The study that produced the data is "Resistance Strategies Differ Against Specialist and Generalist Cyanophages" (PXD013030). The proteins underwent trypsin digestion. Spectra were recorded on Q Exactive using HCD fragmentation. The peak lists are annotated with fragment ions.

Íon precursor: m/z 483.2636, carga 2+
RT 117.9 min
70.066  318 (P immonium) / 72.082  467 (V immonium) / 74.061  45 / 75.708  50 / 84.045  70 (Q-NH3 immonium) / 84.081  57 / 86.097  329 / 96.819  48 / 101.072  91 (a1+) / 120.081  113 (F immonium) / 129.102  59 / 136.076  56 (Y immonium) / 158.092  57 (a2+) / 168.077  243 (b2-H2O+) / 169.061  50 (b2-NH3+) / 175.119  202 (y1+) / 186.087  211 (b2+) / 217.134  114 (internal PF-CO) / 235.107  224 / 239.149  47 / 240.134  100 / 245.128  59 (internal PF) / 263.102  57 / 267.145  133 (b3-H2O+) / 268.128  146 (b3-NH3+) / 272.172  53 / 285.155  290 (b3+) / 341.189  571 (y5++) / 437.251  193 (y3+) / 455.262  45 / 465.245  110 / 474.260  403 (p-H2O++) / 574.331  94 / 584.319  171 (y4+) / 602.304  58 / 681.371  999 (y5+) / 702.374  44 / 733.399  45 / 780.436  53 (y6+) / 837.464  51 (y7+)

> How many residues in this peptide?
8 residues.

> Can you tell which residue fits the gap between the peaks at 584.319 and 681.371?
The spacing comes out at 97.052. That corresponds to proline (P), residue mass 97.053.

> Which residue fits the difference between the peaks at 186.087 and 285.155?
Delta = 99.068; match: valine (V) (residue mass 99.068).

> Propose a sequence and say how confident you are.
1) QGVPFYVR (99%)

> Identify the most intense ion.
Peak m/z 681.371 -> y5+: the last 5 residues (PFYVR), charge 1+.

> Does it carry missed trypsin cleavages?
No missed sites.

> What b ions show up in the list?
b2 and b3.

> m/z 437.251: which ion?
m/z 437.251 is assigned as y3+, that is, the last 3 residues (YVR), charge 1+.